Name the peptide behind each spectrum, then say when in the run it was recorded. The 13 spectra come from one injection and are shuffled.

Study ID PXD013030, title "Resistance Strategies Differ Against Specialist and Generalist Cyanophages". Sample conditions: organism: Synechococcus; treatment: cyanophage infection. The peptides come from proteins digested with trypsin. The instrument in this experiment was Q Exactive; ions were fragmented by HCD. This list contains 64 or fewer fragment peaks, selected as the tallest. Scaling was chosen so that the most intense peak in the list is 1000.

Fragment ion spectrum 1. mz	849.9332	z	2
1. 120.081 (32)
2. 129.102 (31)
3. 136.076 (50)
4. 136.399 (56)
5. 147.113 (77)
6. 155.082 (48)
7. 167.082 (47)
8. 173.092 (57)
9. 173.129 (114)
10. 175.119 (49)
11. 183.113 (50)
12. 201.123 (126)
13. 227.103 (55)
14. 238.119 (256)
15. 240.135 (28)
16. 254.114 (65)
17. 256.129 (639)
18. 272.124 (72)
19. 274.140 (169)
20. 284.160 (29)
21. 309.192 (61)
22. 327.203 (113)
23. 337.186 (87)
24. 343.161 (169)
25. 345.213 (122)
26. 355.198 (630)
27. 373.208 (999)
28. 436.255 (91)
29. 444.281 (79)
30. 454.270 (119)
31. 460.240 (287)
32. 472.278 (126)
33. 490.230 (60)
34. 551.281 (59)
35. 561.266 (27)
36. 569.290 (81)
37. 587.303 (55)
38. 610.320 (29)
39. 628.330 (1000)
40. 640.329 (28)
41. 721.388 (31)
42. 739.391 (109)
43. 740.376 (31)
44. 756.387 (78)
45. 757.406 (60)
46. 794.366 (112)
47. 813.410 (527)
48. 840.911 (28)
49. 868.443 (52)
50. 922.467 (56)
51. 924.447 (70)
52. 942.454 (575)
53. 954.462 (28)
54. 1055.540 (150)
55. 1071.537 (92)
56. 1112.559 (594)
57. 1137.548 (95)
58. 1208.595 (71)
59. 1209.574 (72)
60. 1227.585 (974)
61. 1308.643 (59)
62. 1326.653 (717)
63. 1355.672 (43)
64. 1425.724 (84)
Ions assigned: 129.102 = y1-H2O, 147.113 = y1, 155.082 = b2-H2O, 173.092 = b2, 173.129 = TV-CO internal, 183.113 = TV-H2O internal, 201.123 = TV internal, 227.103 = PE internal, 256.129 = b3-H2O, 272.124 = VDG internal, 274.140 = b3, 345.213 = a4, 355.198 = b4-H2O, 373.208 = b4, 444.281 = a5, 454.270 = b5-H2O, 460.240 = y4, 472.278 = b5, 569.290 = b6-H2O, 587.303 = b6, 610.320 = y6-H2O, 628.330 = y6, 739.391 = b8-H2O, 756.387 = y7, 757.406 = b8, 813.410 = y8, 868.443 = b9-H2O, 924.447 = y9-H2O, 942.454 = y9, 1055.540 = y10, 1071.537 = b11, 1112.559 = y11, 1209.574 = y12-H2O, 1227.585 = y12, 1308.643 = b14-H2O, 1326.653 = b14, 1425.724 = y14
Best hit: ATTVVDGLEGQPASPEK
P(correct): 99%
Retention time: 109.0 min

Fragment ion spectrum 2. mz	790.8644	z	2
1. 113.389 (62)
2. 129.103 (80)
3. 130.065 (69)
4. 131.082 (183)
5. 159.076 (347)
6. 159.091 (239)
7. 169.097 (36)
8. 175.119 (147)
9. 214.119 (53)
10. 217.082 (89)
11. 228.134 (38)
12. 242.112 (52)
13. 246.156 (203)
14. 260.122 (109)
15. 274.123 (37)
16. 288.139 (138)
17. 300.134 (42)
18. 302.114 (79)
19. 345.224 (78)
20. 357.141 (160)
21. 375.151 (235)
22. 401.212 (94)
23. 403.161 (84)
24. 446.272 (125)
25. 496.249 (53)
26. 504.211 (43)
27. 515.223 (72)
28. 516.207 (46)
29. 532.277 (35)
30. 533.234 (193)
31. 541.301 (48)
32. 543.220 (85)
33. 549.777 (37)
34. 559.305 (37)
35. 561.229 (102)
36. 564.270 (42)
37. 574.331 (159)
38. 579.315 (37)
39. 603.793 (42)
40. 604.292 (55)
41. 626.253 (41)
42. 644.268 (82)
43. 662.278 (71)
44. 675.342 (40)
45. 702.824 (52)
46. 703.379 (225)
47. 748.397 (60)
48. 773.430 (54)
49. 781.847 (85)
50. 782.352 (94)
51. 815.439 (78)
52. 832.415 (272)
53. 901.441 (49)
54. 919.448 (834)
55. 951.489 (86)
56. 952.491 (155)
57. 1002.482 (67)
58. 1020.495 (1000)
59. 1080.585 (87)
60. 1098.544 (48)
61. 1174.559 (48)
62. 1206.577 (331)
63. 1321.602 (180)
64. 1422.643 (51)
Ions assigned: 131.082 = a2, 159.076 = b2, 159.091 = immonium W, 175.119 = y1, 217.082 = TD internal, 242.112 = b3-H2O, 246.156 = y2, 260.122 = b3, 302.114 = DW internal, 345.224 = y3, 357.141 = b4-H2O, 375.151 = b4, 403.161 = TDW internal, 446.272 = y4, 504.211 = TDWT internal, 533.234 = a5, 543.220 = b5-H2O, 561.229 = b5, 574.331 = y5, 603.793 = y10 2+, 604.292 = y10 2+ isotope, 644.268 = b6-H2O, 662.278 = b6, 702.824 = y12-H2O 2+, 703.379 = y6, 782.352 = prec-NH3 2+, 832.415 = y7, 901.441 = y8-H2O, 919.448 = y8, 1002.482 = y9-H2O, 1020.495 = y9, 1206.577 = y10, 1321.602 = y11, 1422.643 = y12
Best hit: SATDWTSEEQTVAR
P(correct): 99%
Retention time: 114.8 min

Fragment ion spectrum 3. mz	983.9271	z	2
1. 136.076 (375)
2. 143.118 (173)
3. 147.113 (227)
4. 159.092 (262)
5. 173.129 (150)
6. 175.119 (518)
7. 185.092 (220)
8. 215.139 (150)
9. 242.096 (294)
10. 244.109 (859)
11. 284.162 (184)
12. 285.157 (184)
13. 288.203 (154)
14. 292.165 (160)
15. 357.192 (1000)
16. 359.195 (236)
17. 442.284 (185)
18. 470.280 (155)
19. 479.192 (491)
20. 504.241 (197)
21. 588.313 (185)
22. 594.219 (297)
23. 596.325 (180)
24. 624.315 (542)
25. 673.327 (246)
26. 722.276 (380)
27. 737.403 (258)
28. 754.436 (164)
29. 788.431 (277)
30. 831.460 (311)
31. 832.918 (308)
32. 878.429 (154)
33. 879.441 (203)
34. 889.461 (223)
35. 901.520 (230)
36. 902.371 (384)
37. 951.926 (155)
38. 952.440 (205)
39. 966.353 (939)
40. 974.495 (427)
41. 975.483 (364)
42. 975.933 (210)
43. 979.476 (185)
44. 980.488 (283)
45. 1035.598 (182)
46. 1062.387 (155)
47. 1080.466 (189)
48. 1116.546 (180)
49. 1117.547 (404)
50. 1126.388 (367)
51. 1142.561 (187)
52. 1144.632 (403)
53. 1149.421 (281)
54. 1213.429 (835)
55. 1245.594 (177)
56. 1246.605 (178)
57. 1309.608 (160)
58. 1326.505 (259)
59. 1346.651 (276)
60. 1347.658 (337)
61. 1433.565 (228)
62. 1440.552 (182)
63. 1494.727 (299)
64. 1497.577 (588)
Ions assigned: 147.113 = y1, 159.092 = immonium W, 244.109 = b2, 285.157 = LGN internal, 357.192 = b3, 442.284 = a4, 470.280 = b4, 479.192 = y4, 594.219 = y5, 624.315 = b6-NH3, 722.276 = y7, 737.403 = b7-NH3, 902.371 = y9-CH4SO, 951.926 = prec-CH4SO 2+, 966.353 = y9, 1126.388 = y10, 1213.429 = y11, 1245.594 = b11, 1246.605 = b11 isotope, 1326.505 = y12, 1440.552 = y13, 1497.577 = y14
Best hit: WGLLGNLSC(cam)PM(ox)GADGC(cam)DK
P(correct): 99%
Retention time: 174.6 min

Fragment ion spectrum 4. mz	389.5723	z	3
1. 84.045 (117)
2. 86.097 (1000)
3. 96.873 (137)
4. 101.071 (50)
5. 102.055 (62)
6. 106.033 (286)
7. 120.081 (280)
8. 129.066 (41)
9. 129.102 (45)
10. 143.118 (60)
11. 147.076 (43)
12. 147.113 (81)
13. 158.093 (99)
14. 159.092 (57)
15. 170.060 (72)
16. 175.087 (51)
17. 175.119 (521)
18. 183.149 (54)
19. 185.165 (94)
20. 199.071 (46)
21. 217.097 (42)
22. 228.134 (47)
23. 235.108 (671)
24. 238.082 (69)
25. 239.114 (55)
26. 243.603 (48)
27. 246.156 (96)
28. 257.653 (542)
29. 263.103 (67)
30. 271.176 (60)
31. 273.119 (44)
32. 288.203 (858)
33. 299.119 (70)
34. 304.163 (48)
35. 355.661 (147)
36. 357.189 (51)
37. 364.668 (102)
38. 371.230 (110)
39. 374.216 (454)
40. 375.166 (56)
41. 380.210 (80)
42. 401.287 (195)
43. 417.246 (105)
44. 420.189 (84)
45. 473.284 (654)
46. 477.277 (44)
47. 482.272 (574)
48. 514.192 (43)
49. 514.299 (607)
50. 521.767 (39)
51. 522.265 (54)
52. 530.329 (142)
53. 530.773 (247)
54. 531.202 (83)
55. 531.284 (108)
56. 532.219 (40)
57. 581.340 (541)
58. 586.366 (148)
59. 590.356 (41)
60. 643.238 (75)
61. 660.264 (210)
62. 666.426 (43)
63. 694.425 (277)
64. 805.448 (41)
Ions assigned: 84.045 = immonium Q-NH3, 86.097 = immonium L/I, 101.071 = immonium Q, 158.093 = y1-NH3, 175.119 = y1, 246.156 = y2, 357.189 = y3-NH3, 374.216 = y3, 473.284 = y4, 482.272 = b4, 581.340 = b5, 586.366 = y5, 666.426 = a6, 694.425 = b6
Best hit: RPIDVLVQAR
P(correct): 99%
Retention time: 107.3 min

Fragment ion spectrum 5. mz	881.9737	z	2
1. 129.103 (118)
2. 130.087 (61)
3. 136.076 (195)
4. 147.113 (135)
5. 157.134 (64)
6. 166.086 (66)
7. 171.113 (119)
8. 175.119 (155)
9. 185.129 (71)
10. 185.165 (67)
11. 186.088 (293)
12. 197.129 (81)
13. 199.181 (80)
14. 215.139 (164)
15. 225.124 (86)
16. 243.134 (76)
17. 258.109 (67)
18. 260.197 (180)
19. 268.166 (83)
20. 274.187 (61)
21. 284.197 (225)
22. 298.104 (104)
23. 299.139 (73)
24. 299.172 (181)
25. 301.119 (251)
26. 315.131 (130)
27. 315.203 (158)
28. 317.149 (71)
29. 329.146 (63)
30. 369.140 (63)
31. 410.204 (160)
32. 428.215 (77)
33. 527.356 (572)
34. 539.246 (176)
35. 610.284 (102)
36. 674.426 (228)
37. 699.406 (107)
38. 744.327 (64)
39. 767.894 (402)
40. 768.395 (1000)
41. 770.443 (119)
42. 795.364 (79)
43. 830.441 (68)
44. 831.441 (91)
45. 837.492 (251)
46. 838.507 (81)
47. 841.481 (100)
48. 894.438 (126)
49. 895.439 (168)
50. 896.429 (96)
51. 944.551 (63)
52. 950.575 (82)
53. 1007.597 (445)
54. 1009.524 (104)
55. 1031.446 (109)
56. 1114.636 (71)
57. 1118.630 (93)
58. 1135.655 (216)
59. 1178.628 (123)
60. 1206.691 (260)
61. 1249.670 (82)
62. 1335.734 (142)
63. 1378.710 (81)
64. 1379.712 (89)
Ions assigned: 129.103 = y1-H2O, 130.087 = y1-NH3, 136.076 = immonium Y, 147.113 = y1, 215.139 = a2, 225.124 = b2-H2O, 243.134 = b2, 260.197 = y2, 268.166 = PAV internal, 284.197 = AVL internal, 299.172 = LGQ internal, 315.131 = GQE internal, 329.146 = QEA internal, 410.204 = b4-H2O, 428.215 = b4, 527.356 = y5, 539.246 = b5-H2O, 610.284 = b6-H2O, 674.426 = y6, 795.364 = b8-H2O, 837.492 = y7, 950.575 = y8, 1007.597 = y9, 1118.630 = y10-NH3, 1135.655 = y10, 1206.691 = y11, 1335.734 = y12
Best hit: ELGQEAQGLYFPAVLK
P(correct): 99%
Retention time: 191.4 min

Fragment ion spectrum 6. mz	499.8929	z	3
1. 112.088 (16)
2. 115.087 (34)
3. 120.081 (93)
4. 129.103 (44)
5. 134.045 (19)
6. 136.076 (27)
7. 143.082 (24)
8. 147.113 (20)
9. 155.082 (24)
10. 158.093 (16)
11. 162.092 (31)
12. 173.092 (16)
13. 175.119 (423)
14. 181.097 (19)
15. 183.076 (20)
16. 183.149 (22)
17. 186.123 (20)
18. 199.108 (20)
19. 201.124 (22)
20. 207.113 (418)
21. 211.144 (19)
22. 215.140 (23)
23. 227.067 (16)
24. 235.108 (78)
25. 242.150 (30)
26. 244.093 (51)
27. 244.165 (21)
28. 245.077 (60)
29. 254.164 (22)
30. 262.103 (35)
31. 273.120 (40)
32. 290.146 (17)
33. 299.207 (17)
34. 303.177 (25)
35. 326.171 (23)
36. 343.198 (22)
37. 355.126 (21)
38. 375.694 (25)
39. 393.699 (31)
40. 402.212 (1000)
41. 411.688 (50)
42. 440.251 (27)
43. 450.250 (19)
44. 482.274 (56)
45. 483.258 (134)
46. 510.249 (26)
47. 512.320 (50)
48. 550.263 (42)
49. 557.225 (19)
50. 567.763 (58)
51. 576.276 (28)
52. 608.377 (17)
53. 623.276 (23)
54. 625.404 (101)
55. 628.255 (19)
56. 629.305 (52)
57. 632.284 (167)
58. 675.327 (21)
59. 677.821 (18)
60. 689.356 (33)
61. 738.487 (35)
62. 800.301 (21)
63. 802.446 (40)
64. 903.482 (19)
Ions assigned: 112.088 = immonium R-NH3, 120.081 = immonium F, 136.076 = immonium Y, 158.093 = y1-NH3, 175.119 = y1, 207.113 = a2, 227.067 = ED-H2O internal, 235.108 = b2, 245.077 = ED internal, 254.164 = PR internal, 273.120 = y2-NH3, 290.146 = y2, 393.699 = y6-NH3 2+, 402.212 = y6 2+, 510.249 = y8 2+, 550.263 = y4, 567.763 = y9 2+, 623.276 = y10-H2O 2+, 629.305 = PRPYD internal, 632.284 = y10 2+
Best hit: SFEDTDPRPYDR
P(correct): 99%
Retention time: 84.5 min

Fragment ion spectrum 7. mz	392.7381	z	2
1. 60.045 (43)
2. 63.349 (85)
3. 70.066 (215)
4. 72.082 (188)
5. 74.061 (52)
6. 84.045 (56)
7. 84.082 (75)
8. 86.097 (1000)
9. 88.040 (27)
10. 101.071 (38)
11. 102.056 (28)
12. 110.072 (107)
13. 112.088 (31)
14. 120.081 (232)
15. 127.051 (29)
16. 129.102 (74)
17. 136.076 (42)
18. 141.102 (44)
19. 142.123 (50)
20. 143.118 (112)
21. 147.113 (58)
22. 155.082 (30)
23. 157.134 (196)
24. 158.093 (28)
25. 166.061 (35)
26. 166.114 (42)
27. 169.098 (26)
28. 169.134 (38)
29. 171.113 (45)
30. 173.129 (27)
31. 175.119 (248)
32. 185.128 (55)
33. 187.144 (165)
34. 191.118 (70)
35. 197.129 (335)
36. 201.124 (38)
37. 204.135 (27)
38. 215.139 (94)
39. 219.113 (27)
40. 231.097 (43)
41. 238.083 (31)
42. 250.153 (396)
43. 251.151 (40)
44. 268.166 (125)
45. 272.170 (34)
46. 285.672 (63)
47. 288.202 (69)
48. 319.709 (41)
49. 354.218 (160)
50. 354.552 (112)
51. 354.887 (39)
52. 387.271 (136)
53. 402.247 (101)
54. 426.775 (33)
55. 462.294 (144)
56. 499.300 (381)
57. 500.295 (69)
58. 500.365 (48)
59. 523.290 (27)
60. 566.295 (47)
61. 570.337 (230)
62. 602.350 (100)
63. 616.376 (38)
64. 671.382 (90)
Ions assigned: 70.066 = immonium P, 74.061 = immonium T, 86.097 = immonium L/I, 112.088 = immonium R-NH3, 141.102 = AP-CO internal, 143.118 = GI-CO internal, 155.082 = PG internal, 158.093 = y1-NH3, 169.098 = AP internal, 171.113 = GI internal, 175.119 = y1, 187.144 = a2, 197.129 = b2-H2O, 215.139 = b2, 250.153 = y5 2+, 268.166 = b3-H2O, 285.672 = y6 2+, 402.247 = y4, 499.300 = y5, 570.337 = y6, 671.382 = y7
Best hit: LTAPGIGR
P(correct): 98%
Retention time: 81.9 min

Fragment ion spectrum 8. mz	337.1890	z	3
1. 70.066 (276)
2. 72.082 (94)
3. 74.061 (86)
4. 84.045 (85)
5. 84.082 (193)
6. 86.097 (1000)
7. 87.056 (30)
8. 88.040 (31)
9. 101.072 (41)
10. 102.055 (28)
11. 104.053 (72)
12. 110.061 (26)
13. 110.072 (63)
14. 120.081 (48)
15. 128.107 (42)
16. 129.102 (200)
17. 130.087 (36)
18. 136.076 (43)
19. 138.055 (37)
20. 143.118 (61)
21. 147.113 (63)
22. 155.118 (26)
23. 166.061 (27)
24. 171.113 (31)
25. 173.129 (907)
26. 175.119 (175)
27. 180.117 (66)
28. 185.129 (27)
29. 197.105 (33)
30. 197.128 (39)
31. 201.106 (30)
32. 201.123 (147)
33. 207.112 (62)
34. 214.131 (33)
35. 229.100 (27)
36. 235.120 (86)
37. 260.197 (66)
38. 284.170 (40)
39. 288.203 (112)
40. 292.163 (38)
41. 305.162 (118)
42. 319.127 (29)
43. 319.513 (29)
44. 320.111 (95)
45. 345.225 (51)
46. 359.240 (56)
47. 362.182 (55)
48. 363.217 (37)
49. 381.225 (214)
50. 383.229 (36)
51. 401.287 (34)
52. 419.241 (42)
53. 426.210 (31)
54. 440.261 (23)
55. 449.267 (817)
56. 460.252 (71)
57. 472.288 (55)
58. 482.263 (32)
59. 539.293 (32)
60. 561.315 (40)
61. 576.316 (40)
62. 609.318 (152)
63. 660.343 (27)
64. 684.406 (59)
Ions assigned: 70.066 = immonium P, 72.082 = immonium V, 74.061 = y1 2+, 84.082 = immonium K-NH3, 86.097 = immonium L/I, 104.053 = immonium M, 110.072 = immonium H, 129.102 = y1-H2O, 130.087 = y1-NH3, 147.113 = y1, 173.129 = a2, 197.128 = VP internal, 201.106 = PM-CO internal, 201.123 = b2, 229.100 = PM internal, 235.120 = PH internal, 284.170 = y2, 305.162 = y5 2+, 381.225 = y3, 383.229 = b4-H2O, 609.318 = y5
Best hit: SITVPMPHK
P(correct): 99%
Retention time: 94.2 min

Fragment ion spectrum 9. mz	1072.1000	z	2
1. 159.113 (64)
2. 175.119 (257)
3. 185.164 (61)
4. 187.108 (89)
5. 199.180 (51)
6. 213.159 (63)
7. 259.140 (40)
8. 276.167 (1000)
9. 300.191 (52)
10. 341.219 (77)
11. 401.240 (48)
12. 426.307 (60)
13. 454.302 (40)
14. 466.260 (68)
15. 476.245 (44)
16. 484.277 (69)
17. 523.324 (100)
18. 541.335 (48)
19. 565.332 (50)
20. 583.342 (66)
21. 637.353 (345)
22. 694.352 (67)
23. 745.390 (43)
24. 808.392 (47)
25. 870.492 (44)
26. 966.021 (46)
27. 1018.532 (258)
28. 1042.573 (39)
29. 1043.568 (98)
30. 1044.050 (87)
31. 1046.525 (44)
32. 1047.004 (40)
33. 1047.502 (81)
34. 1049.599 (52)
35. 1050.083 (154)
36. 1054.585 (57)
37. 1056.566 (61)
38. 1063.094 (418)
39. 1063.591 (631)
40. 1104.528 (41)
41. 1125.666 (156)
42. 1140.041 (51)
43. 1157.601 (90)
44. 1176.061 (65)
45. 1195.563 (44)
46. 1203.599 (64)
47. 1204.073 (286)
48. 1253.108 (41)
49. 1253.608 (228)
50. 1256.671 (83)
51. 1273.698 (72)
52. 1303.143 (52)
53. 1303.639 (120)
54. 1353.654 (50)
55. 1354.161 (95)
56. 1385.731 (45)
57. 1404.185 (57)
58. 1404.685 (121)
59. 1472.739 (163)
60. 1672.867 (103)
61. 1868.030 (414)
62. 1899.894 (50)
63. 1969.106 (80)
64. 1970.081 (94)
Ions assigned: 175.119 = y1, 185.164 = a2, 213.159 = b2, 259.140 = y2-NH3, 276.167 = y2, 341.219 = b4, 401.240 = LSIS internal, 426.307 = a5, 454.302 = b5, 476.245 = y4, 523.324 = b6-H2O, 541.335 = b6, 637.353 = y11 2+, 694.352 = y6, 745.390 = y13 2+, 808.392 = y7, 870.492 = b9, 966.021 = y18 2+, 1018.532 = y9, 1063.094 = prec-H2O 2+, 1063.591 = prec-NH3 2+, 1125.666 = b11, 1157.601 = y10-NH3, 1256.671 = y11-NH3, 1273.698 = y11, 1385.731 = y12-NH3, 1472.739 = y13-NH3, 1672.867 = y15-NH3, 1868.030 = b18
Best hit: VLAGLSISEVRPINFAAETR
P(correct): 99%
Retention time: 181.8 min

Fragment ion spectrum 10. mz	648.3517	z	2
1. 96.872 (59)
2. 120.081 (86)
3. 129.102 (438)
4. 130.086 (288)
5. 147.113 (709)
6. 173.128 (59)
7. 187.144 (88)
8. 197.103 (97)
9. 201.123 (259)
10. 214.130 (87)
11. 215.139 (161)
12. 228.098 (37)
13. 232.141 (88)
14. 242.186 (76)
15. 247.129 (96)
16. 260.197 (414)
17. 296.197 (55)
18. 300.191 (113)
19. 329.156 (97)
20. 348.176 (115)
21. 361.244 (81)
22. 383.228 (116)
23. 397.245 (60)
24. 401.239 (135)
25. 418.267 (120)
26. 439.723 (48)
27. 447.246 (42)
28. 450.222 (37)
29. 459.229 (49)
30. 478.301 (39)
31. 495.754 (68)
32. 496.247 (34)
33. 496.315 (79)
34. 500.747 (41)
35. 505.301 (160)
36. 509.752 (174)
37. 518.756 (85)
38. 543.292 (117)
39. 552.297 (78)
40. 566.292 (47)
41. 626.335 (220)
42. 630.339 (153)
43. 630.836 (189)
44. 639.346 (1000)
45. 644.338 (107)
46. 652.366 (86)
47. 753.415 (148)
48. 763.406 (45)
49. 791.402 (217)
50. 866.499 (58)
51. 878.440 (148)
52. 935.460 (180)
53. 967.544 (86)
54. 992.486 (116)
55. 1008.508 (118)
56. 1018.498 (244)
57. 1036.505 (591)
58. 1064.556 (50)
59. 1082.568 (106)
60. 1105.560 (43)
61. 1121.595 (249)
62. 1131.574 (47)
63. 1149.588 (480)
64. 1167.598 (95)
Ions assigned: 120.081 = immonium F, 129.102 = y1-H2O, 130.086 = y1-NH3, 147.113 = y1, 187.144 = TI-CO internal, 197.103 = b2-NH3, 214.130 = b2, 215.139 = TI internal, 242.186 = y2-H2O, 260.197 = y2, 329.156 = b3, 361.244 = y3, 401.239 = y4-NH3, 418.267 = y4, 439.723 = b8 2+, 459.229 = b9-H2O 2+, 505.301 = y5, 509.752 = b10-H2O 2+, 518.756 = b10 2+, 543.292 = b5, 566.292 = b11-H2O 2+, 639.346 = prec-H2O 2+, 644.338 = b6, 652.366 = y6, 753.415 = y7, 763.406 = a7, 791.402 = b7, 866.499 = y8, 878.440 = b8, 935.460 = b9, 967.544 = y9, 1008.508 = a10, 1018.498 = b10-H2O, 1036.505 = b10, 1064.556 = y10-H2O, 1082.568 = y10, 1121.595 = a11, 1131.574 = b11-H2O, 1149.588 = b11
Best hit: GRDTITFSGTLK
P(correct): 99%
Retention time: 98.8 min

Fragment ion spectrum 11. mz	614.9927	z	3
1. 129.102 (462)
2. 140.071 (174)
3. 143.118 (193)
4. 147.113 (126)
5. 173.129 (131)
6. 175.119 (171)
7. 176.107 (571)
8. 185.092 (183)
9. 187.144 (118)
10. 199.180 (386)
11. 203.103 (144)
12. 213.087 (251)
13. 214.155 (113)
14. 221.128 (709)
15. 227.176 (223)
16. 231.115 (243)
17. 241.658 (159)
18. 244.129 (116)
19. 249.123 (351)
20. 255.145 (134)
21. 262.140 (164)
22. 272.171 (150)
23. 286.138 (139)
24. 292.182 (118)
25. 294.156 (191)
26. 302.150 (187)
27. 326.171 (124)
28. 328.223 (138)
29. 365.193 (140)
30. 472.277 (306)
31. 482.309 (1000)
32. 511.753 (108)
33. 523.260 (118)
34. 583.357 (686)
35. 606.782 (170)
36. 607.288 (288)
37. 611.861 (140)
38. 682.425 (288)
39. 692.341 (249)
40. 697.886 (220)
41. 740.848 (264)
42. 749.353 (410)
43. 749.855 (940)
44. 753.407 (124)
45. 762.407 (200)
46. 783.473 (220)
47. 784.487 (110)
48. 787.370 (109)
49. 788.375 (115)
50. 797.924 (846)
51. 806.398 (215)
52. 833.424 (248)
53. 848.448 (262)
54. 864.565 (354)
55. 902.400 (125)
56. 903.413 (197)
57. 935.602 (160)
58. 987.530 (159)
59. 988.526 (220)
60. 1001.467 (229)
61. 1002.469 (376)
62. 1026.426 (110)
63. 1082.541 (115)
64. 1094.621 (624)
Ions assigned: 175.119 = y1, 185.092 = PD-CO internal, 213.087 = PD internal, 221.128 = a2, 231.115 = b2-H2O, 241.658 = y4 2+, 244.129 = DK internal, 249.123 = b2, 255.145 = y2-NH3, 272.171 = y2, 292.182 = y5 2+, 302.150 = b3-H2O, 482.309 = y4, 583.357 = y5, 611.861 = y11 2+, 682.425 = y6, 697.886 = y13 2+, 749.353 = b7, 753.407 = y14-H2O 2+, 762.407 = y14 2+, 783.473 = y7, 797.924 = y15 2+, 848.448 = y16 2+, 1094.621 = y10
Best hit: FTAEGDKPDVTVTPIPR
P(correct): 99%
Retention time: 119.4 min

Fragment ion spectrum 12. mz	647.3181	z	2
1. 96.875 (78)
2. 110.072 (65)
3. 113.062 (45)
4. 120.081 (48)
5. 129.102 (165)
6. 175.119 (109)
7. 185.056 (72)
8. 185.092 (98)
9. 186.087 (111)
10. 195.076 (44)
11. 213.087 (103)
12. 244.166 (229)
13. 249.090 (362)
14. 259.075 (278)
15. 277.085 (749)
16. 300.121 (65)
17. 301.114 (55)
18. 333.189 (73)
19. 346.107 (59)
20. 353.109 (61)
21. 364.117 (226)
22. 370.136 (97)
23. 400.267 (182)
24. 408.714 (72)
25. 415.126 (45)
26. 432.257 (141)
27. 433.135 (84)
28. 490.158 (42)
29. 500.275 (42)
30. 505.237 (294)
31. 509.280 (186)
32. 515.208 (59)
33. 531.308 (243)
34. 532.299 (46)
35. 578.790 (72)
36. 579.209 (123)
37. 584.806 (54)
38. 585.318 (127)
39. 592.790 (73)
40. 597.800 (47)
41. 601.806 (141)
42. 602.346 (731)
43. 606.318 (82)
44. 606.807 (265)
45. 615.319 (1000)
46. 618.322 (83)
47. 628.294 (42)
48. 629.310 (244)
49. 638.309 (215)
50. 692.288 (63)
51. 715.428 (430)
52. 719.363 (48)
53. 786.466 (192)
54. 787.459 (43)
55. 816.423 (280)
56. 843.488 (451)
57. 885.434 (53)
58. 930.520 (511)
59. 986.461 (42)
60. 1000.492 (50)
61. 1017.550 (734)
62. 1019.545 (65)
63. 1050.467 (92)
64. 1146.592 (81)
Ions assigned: 129.102 = y1-H2O, 213.087 = b2-CH4SO, 244.166 = y2, 249.090 = a2, 259.075 = b2-H2O, 277.085 = b2, 300.121 = b3-CH4SO, 346.107 = b3-H2O, 364.117 = b3, 400.267 = y3, 433.135 = b4-H2O, 490.158 = b5-H2O, 500.275 = y10-H2O 2+, 509.280 = y10 2+, 515.208 = b6-CH4SO, 531.308 = y4, 579.209 = b6, 585.318 = y5-NH3, 602.346 = y5, 615.319 = prec-CH4SO 2+, 628.294 = b7-CH4SO, 638.309 = prec-H2O 2+, 692.288 = b7, 715.428 = y6, 786.466 = y7, 843.488 = y8, 930.520 = y9, 1017.550 = y10, 1050.467 = b10, 1146.592 = y11
Best hit: M(ox)ESSGAIAMRPK
P(correct): 99%
Retention time: 59.8 min

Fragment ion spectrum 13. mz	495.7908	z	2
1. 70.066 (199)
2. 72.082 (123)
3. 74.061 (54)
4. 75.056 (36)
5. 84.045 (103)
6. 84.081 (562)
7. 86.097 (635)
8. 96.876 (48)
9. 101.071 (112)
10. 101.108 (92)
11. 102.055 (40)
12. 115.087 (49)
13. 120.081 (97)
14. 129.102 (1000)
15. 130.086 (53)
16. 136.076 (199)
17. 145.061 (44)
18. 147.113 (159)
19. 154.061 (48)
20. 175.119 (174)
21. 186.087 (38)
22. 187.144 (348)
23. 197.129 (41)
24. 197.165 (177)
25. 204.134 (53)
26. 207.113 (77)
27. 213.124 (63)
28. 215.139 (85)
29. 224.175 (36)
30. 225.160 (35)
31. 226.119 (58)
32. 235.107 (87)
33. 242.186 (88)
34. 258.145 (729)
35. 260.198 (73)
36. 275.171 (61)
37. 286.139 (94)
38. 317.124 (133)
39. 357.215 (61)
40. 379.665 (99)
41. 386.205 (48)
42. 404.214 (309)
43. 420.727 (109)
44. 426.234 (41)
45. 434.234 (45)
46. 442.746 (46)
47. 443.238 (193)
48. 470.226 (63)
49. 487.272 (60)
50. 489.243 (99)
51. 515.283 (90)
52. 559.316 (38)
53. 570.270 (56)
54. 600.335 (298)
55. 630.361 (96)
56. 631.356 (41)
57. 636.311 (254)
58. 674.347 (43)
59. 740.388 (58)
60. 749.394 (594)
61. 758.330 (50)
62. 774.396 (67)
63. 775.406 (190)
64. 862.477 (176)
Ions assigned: 84.045 = immonium Q-NH3, 84.081 = immonium K-NH3, 86.097 = immonium L/I, 101.071 = immonium Q, 101.108 = a1, 120.081 = immonium F, 175.119 = y1, 224.175 = b2-H2O, 225.160 = b2-NH3, 242.186 = b2, 487.272 = prec-NH3 2+, 489.243 = y4, 636.311 = y5, 749.394 = y6, 862.477 = y7
Best hit: KIIFAQDR
P(correct): 99%
Retention time: 72.9 min